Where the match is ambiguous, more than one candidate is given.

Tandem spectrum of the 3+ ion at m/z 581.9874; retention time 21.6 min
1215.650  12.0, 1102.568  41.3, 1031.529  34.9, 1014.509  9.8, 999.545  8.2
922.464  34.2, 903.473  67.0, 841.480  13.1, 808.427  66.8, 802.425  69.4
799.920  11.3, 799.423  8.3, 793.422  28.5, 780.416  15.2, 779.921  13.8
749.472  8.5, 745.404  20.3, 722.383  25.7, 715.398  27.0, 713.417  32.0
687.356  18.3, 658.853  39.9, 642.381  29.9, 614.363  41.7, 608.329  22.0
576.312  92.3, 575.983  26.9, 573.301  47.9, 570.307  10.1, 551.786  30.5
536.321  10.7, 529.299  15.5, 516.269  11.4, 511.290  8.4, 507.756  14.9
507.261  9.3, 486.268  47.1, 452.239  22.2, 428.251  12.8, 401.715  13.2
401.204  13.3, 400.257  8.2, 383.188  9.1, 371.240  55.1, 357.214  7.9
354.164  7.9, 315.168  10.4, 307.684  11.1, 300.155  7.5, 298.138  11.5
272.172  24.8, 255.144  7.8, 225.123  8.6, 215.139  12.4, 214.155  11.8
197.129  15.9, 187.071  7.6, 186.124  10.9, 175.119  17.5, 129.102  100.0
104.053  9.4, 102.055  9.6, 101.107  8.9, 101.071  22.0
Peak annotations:
175.12  y1 +R
272.17  y2 +P
371.24  y3 +V
486.27  y4 +D
614.36  y5 +K
307.68  y5(2+)
745.40  y6 +M
802.43  y7 +G
401.72  y7(2+)
903.47  y8 +T
452.24  y8(2+)
1031.53  y9 +Q
516.27  y9(2+)
1102.57  y10 +A
551.79  y10(2+)
1215.65  y11 +L
608.33  y11(2+)
658.85  y12(2+) +T
715.40  y13(2+) +L
779.92  y14(2+) +E
808.43  y15(2+) +G
186.12  b2 +KG
315.17  b3 +E
428.25  b4 +L
529.30  b5 +T
642.38  b6 +L
713.42  b7 +A
357.21  b7(2+)
841.48  b8 +Q
999.55  b10 +TG
687.36  b13(2+) +MKD
255.14  y2-NH3
1014.51  y9-NH3
507.26  y9-H2O(2+)
507.76  y9-NH3(2+)
799.42  y15-H2O(2+)
799.92  y15-NH3(2+)
298.14  b3-NH3
511.29  b5-H2O
101.11  a1
400.26  a4
575.98  precursor-H2O(3+)
576.31  precursor-NH3(3+)
187.07  internal-GE
197.13  internal-VP
215.14  internal-LT
300.16  internal-GEL
401.20  internal-GELT
101.07  Imm-Q
102.06  Imm-E
104.05  Imm-M
780.42  y14(2+) isotope
Putative IDs: {"KGELTLAQTGMKDVPR": 0.99}
PTMs: none; Formula: C74H130N22O24S; Calculated mass: 1742.9349 Da; Error: +3.1 ppm; Cleavages seen: 15 of 15; From protein: Phenylalanine--tRNA ligase alpha subunit (pheS, B2UP39); Residues: 36-51; Species: Akkermansia muciniphila

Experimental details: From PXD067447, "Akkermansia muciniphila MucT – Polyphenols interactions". Taxon: Akkermansia muciniphila ATCC BAA-835. Sample details: strain: MucT (ATCC BAA-835); material: cells; medium: basal medium; treatment: vehicle control; time: 12 h. Digestion of the proteins employed trypsin. Which instrument and fragmentation? Orbitrap Exploris 480 and HCD.